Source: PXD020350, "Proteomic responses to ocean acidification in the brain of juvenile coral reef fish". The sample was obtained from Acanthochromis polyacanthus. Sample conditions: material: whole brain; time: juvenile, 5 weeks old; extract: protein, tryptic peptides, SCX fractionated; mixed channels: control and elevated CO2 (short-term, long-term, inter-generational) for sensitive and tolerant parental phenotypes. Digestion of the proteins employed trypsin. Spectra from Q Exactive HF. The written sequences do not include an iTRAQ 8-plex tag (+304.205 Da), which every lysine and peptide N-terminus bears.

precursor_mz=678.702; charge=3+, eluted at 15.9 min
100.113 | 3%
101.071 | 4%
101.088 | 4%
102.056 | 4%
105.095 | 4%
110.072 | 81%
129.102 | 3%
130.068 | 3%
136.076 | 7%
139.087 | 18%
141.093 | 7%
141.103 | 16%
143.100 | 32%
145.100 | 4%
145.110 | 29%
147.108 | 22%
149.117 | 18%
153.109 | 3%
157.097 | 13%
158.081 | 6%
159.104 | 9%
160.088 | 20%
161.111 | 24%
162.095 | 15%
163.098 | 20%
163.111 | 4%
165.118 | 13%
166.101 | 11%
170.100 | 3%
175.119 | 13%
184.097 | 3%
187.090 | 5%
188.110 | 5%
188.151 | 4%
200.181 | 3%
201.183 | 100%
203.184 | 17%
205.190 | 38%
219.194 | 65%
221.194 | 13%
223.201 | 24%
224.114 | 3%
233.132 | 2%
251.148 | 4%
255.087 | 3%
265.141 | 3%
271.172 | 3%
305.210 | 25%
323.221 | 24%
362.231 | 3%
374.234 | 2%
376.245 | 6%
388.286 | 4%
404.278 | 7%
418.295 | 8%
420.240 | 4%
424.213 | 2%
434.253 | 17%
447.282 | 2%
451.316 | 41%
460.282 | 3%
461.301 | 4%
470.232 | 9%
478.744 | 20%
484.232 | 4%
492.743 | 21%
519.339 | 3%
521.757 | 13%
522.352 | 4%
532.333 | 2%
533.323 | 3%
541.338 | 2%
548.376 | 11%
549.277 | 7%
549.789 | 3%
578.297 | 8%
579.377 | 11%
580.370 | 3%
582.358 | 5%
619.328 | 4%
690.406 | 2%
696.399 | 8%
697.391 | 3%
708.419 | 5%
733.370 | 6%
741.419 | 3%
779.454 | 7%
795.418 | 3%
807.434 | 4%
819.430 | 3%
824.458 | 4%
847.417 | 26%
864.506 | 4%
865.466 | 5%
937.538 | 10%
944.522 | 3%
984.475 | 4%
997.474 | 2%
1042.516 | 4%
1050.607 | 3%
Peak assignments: 110.072 (imm. H), 451.316 (y1), 847.417 (b6), 305.210 (tag ion), 492.743 (b7++), 434.253 (b1), 937.538 (y5), 696.399 (y3), 549.277 (b8++), 733.370 (b5), 582.358 (y2), 807.434 (y4-NH3), 102.056 (imm. E), 824.458 (y4), 484.232 (b7-NH3++), 619.328 (b4), 984.475 (b7), 101.071 (imm. Q)
Interpretation: EGGANNHLLQNMK
How sure: confident, 99%
Other possibilities: none found
Mods: only the fixed ones | Elemental formula: C72[13C]14H144N26[15N]2O26S | Matched intensity: 25% | Backbone bonds with an ion: 10 of 12 | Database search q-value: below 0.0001 | From protein: Carboxypeptidase E (A0A3Q1F3A8) | Species: Acanthochromis polyacanthus | Residues the ladder does not order: G2-A4